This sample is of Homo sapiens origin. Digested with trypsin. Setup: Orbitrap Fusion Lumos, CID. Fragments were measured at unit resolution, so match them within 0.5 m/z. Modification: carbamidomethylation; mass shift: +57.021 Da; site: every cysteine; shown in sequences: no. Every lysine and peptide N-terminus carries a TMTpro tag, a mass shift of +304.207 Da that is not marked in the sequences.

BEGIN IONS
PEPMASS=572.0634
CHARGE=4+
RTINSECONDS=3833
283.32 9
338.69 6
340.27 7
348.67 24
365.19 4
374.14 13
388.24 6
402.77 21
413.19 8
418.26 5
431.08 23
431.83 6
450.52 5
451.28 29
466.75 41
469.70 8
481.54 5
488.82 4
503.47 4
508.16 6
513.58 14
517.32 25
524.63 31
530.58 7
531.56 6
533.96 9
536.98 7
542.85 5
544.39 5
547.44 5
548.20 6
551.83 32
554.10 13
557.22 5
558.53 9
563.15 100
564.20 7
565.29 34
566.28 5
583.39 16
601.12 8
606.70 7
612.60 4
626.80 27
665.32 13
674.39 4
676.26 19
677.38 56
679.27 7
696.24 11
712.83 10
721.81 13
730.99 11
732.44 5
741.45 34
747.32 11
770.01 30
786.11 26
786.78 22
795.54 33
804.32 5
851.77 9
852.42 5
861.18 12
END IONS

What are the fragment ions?
451.28 [y1+ +K], 565.29 [y2+ +N], 283.32 [y2++], 696.24 [y3+ +M], 348.67 [y3++], 413.19 [y4++ +E], 533.96 [y6++ +QI], 583.39 [y7++ +V], 626.80 [y8++ +S], 677.38 [y9++ +T], 712.83 [y10++ +A], 741.45 [y11++ +G], 770.01 [y12++ +G], 418.26 [b1+ +L], 676.26 [b3+ +EE], 747.32 [b4+ +A], 804.32 [b5+ +G], 517.32 [b8++ +GAT], 674.39 [b11++ +SVQ], 730.99 [b12++ +I], 795.54 [b13++ +E], 679.27 [y3-NH3+], 551.83 [b9-H2O++], 665.32 [b11-H2O++], 721.81 [b12-H2O++], 566.28 [y2+ iso1]

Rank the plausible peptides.
LEEAGGATSVQIEMNK [99%]